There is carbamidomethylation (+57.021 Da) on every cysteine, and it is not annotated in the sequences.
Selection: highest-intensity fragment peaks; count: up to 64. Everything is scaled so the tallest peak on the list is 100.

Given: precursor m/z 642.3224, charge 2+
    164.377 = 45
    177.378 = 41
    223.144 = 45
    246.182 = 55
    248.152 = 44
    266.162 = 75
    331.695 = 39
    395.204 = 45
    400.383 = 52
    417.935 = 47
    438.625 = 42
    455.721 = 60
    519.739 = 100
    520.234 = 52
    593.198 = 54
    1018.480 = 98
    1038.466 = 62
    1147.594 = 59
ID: HKEHEFTEVK (0.90)
PTMs: none
Elemental formula: C57H86N16O18
Calculated mass: 1282.6306 Da
Mass error: -0.3 ppm
Bonds covered: 3 of 9
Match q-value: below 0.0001
Protein match: Uncharacterized protein aq_1476 (aq_1476, O67453)
Residues: 69-78
Labelled peaks:
  246.182 y(2)+
  248.152 b(2)-H2O+
  266.162 b(2)+
  395.204 b(3)+
  519.739 b(8)++
  1018.480 y(8)+
  1038.466 b(8)+

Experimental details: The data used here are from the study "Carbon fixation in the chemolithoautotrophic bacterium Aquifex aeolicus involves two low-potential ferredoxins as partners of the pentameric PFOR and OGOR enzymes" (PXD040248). Species sampled: Aquifex aeolicus. Sample conditions: strain: VF5; material: cells; medium: SME mineral medium with thiosulfate under H2/CO2; time: late exponential phase; extract: total protein extract (5% SDS), S-Trap digestion. Proteolytic enzyme: trypsin. Acquisition: HCD on Q Exactive.